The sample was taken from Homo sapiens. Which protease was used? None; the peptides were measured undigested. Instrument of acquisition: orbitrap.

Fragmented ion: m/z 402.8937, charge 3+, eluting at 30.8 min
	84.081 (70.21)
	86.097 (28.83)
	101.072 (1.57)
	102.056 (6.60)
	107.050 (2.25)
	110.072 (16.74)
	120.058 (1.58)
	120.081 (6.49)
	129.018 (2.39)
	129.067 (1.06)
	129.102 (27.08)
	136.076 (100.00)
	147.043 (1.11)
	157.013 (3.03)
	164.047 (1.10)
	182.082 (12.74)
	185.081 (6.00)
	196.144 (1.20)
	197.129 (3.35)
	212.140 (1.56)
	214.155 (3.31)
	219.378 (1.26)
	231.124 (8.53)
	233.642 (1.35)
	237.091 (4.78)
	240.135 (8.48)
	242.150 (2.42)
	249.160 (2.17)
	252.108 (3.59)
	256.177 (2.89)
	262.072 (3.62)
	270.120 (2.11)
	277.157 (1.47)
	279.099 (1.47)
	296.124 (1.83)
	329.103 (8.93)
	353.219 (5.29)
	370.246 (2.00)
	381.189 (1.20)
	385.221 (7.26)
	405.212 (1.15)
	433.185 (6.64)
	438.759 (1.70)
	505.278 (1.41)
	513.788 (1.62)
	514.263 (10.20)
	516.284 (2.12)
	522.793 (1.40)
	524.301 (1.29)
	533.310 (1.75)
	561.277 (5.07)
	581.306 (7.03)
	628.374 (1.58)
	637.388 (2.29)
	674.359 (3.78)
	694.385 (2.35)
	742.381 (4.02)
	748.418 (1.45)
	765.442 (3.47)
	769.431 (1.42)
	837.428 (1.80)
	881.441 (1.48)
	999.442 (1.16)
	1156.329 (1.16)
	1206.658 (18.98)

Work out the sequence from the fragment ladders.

The 3+ precursor at m/z 402.8937 corresponds to a neutral mass of 1205.659 Da.

y ions: C-terminus first, starting mass water plus a proton (19.018):
y1 182.082: +163.064 = Y
y2 296.124: +114.042 = N
y3 433.185: +137.061 = H
y4 561.277: +128.092 = K
y5 674.359: +113.082 = L/I
y6 837.428: +163.069 = Y
End of the y ladder to MH+: 369.24 = an open gap

For the b series, read from the N-terminus and start from a proton (1.007):
b 370.246: +369.239 = an open gap
b 533.310: +163.064 = Y

These steps get as far as [369.239]YLKHNY, leaving the gaps open. Leu and Ile weigh the same, so both are written L.

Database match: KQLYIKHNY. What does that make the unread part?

KQL weighs 369.238, for the gap of 369.239.
The whole peptide comes to 1205.656 Da, against 1205.659 measured.

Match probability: 99%
Fragment assignments:
ion	m/z
imm. K-NH3	84.081
imm. L/I	86.097
imm. Q	101.072
imm. H	110.072
imm. Y	136.076
y1	182.082
int. QL-CO	214.155
b2-NH3	240.135
int. QL	242.150
int. LY-CO	249.160
int. HN	252.108
int. LY	277.157
y2-NH3	279.099
y2	296.124
b3-NH3	353.219
b3	370.246
int. QLY	405.212
y3	433.185
b4-NH3	516.284
b4	533.310
y4	561.277
y5	674.359
y6	837.428
p	1206.658